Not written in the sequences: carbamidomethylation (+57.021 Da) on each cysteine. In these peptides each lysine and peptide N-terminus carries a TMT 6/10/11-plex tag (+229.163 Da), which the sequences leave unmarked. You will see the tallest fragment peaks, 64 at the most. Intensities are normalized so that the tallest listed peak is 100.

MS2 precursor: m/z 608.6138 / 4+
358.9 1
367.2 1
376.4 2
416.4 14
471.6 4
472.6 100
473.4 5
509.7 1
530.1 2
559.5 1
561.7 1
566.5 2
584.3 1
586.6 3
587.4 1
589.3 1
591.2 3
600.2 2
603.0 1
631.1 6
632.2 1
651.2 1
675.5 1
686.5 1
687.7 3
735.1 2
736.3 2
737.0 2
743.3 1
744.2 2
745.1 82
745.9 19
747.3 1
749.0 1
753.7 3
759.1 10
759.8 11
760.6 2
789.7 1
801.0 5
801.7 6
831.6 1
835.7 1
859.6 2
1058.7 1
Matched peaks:
- 530.1: y5++
- 586.6: y6++ +I
- 801.0: y9++ +WNE
- 416.4: b3++ +KED
- 631.1: b6++ +WNE
- 687.7: b7++ +I
- 745.1: b8++ +D
- 472.6: y8+++ or y4++
Possible sequences: {"KEDWNEIDPIKK": "confident"}
Molecular formula: C100[13C]16H187N21[15N]4O30
Calculated mass: 2430.4294 Da
Mass error: -1.4 ppm
Backbone bonds with an ion: 4 of 11
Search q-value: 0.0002
Source protein: Polypeptide N-acetylgalactosaminyltransferase 2 (GALNT2, Q10471)
Position in protein: 42-53
Taxon: Homo sapiens
Measured neutral mass: 2430.426 Da
Order taken from the database: K1-D3, W4-E6, P9-K12

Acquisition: The sample analysed here came from Homo sapiens. For digestion, trypsin was used. The fragmentation method was CID, and the measurements were made on Orbitrap Fusion Lumos. MS2 resolution: low (0.5 m/z tolerance).